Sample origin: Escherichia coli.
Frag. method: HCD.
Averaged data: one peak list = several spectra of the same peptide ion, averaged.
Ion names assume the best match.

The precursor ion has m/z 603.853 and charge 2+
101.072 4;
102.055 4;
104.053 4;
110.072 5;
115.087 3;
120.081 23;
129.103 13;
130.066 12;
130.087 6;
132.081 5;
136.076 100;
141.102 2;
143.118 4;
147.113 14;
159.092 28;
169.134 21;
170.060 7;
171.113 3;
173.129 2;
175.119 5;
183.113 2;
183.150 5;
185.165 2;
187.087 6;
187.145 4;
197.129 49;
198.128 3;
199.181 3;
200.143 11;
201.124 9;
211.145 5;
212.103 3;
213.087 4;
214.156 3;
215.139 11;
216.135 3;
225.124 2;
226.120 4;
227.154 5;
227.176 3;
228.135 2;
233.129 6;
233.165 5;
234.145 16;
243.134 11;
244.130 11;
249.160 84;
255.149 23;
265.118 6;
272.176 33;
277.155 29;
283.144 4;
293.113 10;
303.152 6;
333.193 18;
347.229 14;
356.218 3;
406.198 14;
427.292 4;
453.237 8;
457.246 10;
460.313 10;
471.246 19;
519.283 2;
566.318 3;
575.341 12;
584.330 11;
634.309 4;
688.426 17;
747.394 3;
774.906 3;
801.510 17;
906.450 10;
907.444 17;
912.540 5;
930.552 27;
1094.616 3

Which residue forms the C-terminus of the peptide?
The residue is lysine (K).

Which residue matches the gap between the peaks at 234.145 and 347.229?
The spacing of 113.084 matches leucine or isoleucine (L/I), whose residue mass is 113.084.

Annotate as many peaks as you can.
147.113 is y1 +K | 234.145 is y2 +S | 347.229 is y3 +I | 460.313 is y4 +I | 575.341 is y5 +D | 688.426 is y6 +I | 801.510 is y7 +I | 930.552 is y8 +E | 277.155 is b2 +LY | 406.198 is b3 +E | 519.283 is b4 +I | 747.394 is b6 +ID | 129.103 is y1-H2O | 130.087 is y1-NH3 | 216.135 is y2-H2O | 912.540 is y8-H2O | 249.160 is a2 | 173.129 is internal IS-CO | 183.113 is internal IS-H2O | 199.181 is internal II-CO | 201.124 is internal IS | 215.139 is internal EI-CO | 225.124 is internal EI-H2O | 227.176 is internal II | 243.134 is internal EI | 265.118 is internal YE-CO | 293.113 is internal YE | 356.218 is internal EII | 471.246 is internal EIID | 102.055 is imm E | 136.076 is imm Y

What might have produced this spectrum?
LYEIIDIISK
ID confidence: almost certain, 99%

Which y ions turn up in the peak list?
y1, y2, y3, y4, y5, y6, y7 and y8.

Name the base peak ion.
Assignment for m/z 136.076: imm Y, i.e. the immonium ion of tyrosine.

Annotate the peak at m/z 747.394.
m/z 747.394 corresponds to b6, i.e. the first 6 residues (LYEIID), charge 1+.